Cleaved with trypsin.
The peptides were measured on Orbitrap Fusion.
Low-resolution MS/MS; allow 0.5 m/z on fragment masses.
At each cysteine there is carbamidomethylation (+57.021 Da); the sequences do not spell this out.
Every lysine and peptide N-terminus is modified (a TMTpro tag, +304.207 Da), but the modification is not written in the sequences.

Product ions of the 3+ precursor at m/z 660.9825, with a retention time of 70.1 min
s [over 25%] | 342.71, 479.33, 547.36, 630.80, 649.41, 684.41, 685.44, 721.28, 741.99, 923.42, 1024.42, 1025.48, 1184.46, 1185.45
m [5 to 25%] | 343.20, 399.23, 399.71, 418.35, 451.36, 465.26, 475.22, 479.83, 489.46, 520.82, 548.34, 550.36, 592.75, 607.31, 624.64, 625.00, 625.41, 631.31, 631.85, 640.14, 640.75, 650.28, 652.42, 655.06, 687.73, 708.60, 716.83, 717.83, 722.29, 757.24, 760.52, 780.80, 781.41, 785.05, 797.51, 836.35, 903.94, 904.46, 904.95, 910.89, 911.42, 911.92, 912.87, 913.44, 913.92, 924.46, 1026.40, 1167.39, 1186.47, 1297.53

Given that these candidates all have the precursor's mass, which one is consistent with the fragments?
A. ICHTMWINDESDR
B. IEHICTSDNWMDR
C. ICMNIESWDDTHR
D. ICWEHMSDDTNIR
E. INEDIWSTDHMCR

Which one? B, IEHICTSDNWMDR.

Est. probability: 0.99
Peak assignments: 342.71 [b3(2+)]; 399.23 [b4(2+)]; 418.35 [b1]; 479.33 [b5(2+)]; 520.82 [b6-18(2+)]; 547.36 [b2]; 548.34 [b2 iso1]; 592.75 [y9(2+)]; 607.31 [y4]; 630.80 [b8(2+)]; 649.41 [y10(2+)]; 655.06 [prec-18(3+)]; 684.41 [b3]; 685.44 [b3 iso1]; 687.73 [b9(2+)]; 717.83 [y11(2+)]; 721.28 [y5]; 722.29 [y5 iso1]; 780.80 [b10(2+)]; 797.51 [b4]; 836.35 [y6]; 903.94 [b12(2+)]; 923.42 [y7]; 924.46 [y7 iso1]; 1024.42 [y8]; 1025.48 [y8 iso1]; 1167.39 [y9-17]; 1184.46 [y9]; 1185.45 [y9 iso1]; 1297.53 [y10]